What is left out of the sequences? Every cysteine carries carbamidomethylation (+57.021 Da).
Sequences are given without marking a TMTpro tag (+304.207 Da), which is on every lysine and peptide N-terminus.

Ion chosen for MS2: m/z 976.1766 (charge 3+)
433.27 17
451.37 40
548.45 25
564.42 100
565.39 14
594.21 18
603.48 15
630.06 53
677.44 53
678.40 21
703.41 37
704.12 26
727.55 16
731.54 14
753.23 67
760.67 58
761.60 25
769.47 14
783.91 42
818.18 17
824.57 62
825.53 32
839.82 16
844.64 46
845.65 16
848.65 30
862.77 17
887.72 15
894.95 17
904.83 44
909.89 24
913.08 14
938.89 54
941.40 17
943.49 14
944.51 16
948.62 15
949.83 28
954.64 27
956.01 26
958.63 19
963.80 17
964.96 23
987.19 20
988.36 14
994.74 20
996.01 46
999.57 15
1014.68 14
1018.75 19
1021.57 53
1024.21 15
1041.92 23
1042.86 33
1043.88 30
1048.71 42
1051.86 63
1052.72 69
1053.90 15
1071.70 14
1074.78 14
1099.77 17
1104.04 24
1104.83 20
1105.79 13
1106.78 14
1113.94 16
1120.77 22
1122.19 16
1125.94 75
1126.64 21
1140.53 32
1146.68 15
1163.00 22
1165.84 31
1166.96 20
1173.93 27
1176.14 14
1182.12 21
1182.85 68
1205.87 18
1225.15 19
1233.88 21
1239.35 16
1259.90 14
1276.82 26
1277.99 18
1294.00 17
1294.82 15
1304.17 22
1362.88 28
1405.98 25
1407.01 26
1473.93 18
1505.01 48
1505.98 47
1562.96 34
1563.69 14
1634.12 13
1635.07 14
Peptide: AIELLMETAEVEQNGGLFIMNGSR
Posterior probability: 0.99
Elemental formula: C120[13C]7H209N31[15N]2O41S2 | Backbone bonds with an ion: 14 of 23 | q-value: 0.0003 | Species: Homo sapiens
Ion assignments: 433.27: y4; 564.42: y5; 565.39: y5 M+1; 677.44: y6; 678.40: y6 M+1; 731.54: b4; 824.57: y7; 825.53: y7 M+1; 844.64: b5; 845.65: b5 M+1; 938.89: b14^2; 994.74: y9; 996.01: b16^2; 1051.86: y10 or b17^2; 1125.94: b18^2; 1165.84: y11; 1166.96: y11 M+1; 1205.87: b8; 1276.82: b9; 1277.99: b9 M+1; 1405.98: b10; 1407.01: b10 M+1; 1505.01: b11; 1505.98: b11 M+1

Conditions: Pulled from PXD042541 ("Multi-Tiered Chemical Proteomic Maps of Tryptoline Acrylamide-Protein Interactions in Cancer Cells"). The sample was obtained from Homo sapiens. The study maps protein targets of stereochemically defined, alkyne-tagged tryptoline acrylamide electrophiles (stereoprobes) in human cancer cells. It combines protein-directed and cysteine-directed activity-based protein profiling of compound-treated cells. Each run appears to combine several compound treatments in one multiplexed sample. Experimental condition: strain: Ramos; material: cells. The proteins were cleaved with trypsin. Ions fragmented via CID. Fragment tolerance: 0.5 m/z.